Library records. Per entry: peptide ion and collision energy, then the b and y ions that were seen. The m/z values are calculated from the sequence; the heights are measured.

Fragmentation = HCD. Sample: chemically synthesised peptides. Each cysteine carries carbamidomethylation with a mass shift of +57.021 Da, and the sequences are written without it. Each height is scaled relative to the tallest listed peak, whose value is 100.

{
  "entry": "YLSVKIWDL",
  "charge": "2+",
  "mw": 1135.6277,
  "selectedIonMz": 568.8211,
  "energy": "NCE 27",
  "mz": [132.102, 247.129, 277.155, 364.187, 430.747, 433.208, 445.760, 463.255, 487.289, 503.274, 546.292, 591.350, 674.387, 704.434, 773.456, 860.488, 890.513, 973.572, 1005.540],
  "intensity": [11, 13, 43, 5, 1, 3, 1, 1, 1, 4, 2, 2, 12, 7, 9, 100, 7, 10, 12],
  "annotation": ["y1", "y2", "b2", "b3", "y7^2+", "y3", "b7^2+", "b4", "y8^2+", "b8^2+", "y4", "b5", "y5", "b6", "y6", "y7", "b7", "y8", "b8"]
}

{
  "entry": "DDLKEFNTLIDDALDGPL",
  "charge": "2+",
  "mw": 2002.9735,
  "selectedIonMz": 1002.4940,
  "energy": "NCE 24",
  "mz": [229.155, 286.176, 344.145, 401.203, 514.287, 585.324, 601.283, 748.351, 815.378, 862.394, 928.462, 963.442, 1041.546, 1189.610, 1304.637, 1419.664, 1490.701, 1603.785, 1718.812, 1775.833],
  "intensity": [100, 47, 4, 22, 19, 12, 9, 11, 14, 6, 25, 10, 12, 24, 6, 6, 9, 11, 13, 7],
  "annotation": ["y2", "y3", "b3", "y4", "y5", "y6", "b5", "b6", "y8", "b7", "y9", "b8", "y10", "b10", "b11", "b12", "b13", "b14", "b15", "b16"]
}

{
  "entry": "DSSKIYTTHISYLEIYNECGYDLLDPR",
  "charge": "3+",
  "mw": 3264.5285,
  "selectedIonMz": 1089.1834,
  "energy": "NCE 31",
  "mz": [175.119, 203.066, 272.172, 387.199, 418.193, 500.283, 517.251, 531.277, 573.793, 613.367, 617.309, 694.341, 698.841, 728.394, 755.383, 795.388, 819.904, 876.446, 891.457, 896.436, 948.479, 957.978, 1014.999, 1033.495, 1079.521, 1108.509, 1146.579, 1233.611, 1237.552, 1327.092, 1351.595, 1368.136, 1396.674, 1509.758, 1514.658, 1627.742, 1638.801, 1751.885, 1756.785],
  "intensity": [6, 1, 100, 2, 2, 1, 6, 4, 3, 4, 5, 2, 4, 4, 6, 1, 21, 5, 2, 2, 8, 1, 1, 3, 3, 9, 4, 2, 4, 1, 6, 1, 2, 1, 4, 1, 2, 1, 1],
  "annotation": ["y1", "b2", "y2", "y3", "b4", "y4", "b9^2+", "b5", "b10^2+", "y5", "b11^2+", "b6", "b12^2+", "y6", "b13^2+", "b7", "b14^2+", "b15^2+", "y7", "b8", "y8", "b16^2+", "b17^2+", "b9", "b18^2+", "y9", "b10", "b11", "y10", "b22^2+", "y11", "y22^2+", "b12", "b13", "y12", "y13", "b14", "b15", "y14"]
}

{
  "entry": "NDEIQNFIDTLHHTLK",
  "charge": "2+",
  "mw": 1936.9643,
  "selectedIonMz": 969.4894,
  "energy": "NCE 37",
  "mz": [147.113, 230.077, 359.120, 361.245, 498.303, 635.362, 849.494, 964.521, 1077.605, 1224.674, 1338.716],
  "intensity": [18, 84, 100, 9, 26, 18, 11, 16, 11, 7, 11],
  "annotation": ["y1", "b2", "b3", "y3", "y4", "y5", "y7", "y8", "y9", "y10", "y11"]
}

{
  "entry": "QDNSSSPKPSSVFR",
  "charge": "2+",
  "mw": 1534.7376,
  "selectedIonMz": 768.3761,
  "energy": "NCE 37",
  "mz": [175.119, 244.093, 322.187, 358.136, 410.737, 421.256, 445.168, 459.264, 502.780, 508.288, 589.812, 595.320, 646.833, 692.373, 704.347, 820.468, 917.520, 1004.552, 1091.584, 1178.616, 1292.659],
  "intensity": [18, 17, 5, 8, 3, 4, 3, 3, 6, 4, 4, 6, 8, 100, 4, 9, 79, 31, 21, 15, 8],
  "annotation": ["y1", "b2", "y2", "b3", "y7^2+", "y3", "b4", "y8^2+", "y9^2+", "y4", "y11^2+", "y5", "y12^2+", "y6", "y13^2+", "y7", "y8", "y9", "y10", "y11", "y12"]
}

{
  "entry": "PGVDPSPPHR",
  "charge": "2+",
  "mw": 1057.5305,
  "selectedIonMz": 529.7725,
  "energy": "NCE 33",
  "mz": [155.081, 175.119, 254.150, 297.161, 312.178, 345.688, 369.177, 403.201, 409.231, 481.246, 506.283, 553.262, 593.315, 690.368, 805.395, 904.464, 961.485],
  "intensity": [30, 21, 20, 2, 2, 5, 64, 4, 4, 2, 14, 5, 5, 100, 17, 3, 10],
  "annotation": ["b2", "y1", "b3", "y5^2+", "y2", "y6^2+", "b4", "y7^2+", "y3", "y9^2+", "y4", "b6", "y5", "y6", "y7", "y8", "y9"]
}

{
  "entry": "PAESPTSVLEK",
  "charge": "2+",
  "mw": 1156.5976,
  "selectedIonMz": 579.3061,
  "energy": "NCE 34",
  "mz": [147.113, 169.097, 276.155, 298.140, 385.172, 387.224, 389.239, 430.740, 482.225, 488.308, 575.340, 583.272, 670.304, 676.388, 769.373, 773.440, 860.472, 882.457, 989.515, 1060.552],
  "intensity": [31, 100, 19, 49, 26, 9, 39, 2, 2, 14, 17, 14, 9, 11, 9, 89, 60, 3, 65, 72],
  "annotation": ["y1", "b2", "y2", "b3", "b4", "y7^2+", "y3", "y8^2+", "b5", "y4", "y5", "b6", "b7", "y6", "b8", "y7", "y8", "b9", "y9", "y10"]
}

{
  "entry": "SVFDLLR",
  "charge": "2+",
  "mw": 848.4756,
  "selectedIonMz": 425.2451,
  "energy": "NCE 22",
  "mz": [175.119, 187.108, 288.203, 332.195, 334.176, 381.729, 401.287, 449.203, 516.314, 562.287, 663.382, 762.451],
  "intensity": [2, 27, 2, 10, 1, 1, 7, 1, 13, 1, 100, 1],
  "annotation": ["y1", "b2", "y2", "y5^2+", "b3", "y6^2+", "y3", "b4", "y4", "b5", "y5", "y6"]
}

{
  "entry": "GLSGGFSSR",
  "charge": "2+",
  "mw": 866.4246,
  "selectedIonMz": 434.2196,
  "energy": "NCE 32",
  "mz": [171.113, 175.119, 248.629, 258.145, 262.151, 277.140, 305.651, 315.166, 349.183, 372.188, 496.251, 553.273, 610.294, 697.326],
  "intensity": [23, 6, 2, 4, 3, 1, 1, 1, 16, 1, 14, 26, 40, 100],
  "annotation": ["b2", "y1", "y4^2+", "b3", "y2", "y5^2+", "y6^2+", "b4", "y3", "b5", "y4", "y5", "y6", "y7"]
}